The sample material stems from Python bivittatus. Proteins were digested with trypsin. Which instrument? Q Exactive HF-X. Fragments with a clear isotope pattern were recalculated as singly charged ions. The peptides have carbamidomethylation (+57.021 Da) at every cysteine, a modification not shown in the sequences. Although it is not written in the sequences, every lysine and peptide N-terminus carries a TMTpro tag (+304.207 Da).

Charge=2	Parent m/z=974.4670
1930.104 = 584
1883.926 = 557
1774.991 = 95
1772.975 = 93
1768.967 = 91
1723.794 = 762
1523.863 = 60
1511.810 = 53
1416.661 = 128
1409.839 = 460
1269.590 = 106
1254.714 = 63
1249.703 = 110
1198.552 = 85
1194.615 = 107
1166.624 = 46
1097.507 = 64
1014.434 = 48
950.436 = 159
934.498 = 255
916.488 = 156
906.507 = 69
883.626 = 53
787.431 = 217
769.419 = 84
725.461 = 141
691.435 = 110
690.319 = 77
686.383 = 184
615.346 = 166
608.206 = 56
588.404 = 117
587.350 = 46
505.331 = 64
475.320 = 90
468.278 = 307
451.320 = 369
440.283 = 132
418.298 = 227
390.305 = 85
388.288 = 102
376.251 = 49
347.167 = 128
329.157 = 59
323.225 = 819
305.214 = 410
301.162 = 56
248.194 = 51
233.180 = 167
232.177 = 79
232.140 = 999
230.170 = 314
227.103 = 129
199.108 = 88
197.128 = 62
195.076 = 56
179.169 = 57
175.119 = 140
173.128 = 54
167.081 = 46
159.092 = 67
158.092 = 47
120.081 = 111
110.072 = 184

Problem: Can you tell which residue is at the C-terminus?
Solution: R (arginine).

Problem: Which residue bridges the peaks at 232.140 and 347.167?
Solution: The match is asparagine (N) with deamidation: gap 115.027, residue mass 115.027.

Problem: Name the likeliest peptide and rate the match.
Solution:
#1 YFATFPYPYM(+15.99)N(+0.98)GR [high]
#2 YFATFPYP(+15.99)YMN(+0.98)GR [very low]
The fragments leave the site open.

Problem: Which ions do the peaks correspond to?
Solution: immonium F = 120.081, y1-NH3 = 158.092, y1 = 175.119, y2 = 232.140, cleaved tag = 305.214, y3-H2O = 329.157, y3 = 347.167, a1 = 440.283, b1 = 468.278, a2 = 587.350, b2 = 615.346, b3 = 686.383, y6-CH4SO = 690.319, b4-H2O = 769.419, b4 = 787.431, a5 = 906.507, b5-H2O = 916.488, b5 = 934.498, y8-CH4SO = 950.436, y8 = 1014.434, y9-CH4SO = 1097.507, a7 = 1166.624, b7 = 1194.615, y10-CH4SO = 1198.552, y11-CH4SO = 1269.590, y12-CH4SO = 1416.661

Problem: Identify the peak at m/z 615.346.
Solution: m/z 615.346: b2, the first 2 residues (YF), charge 1+.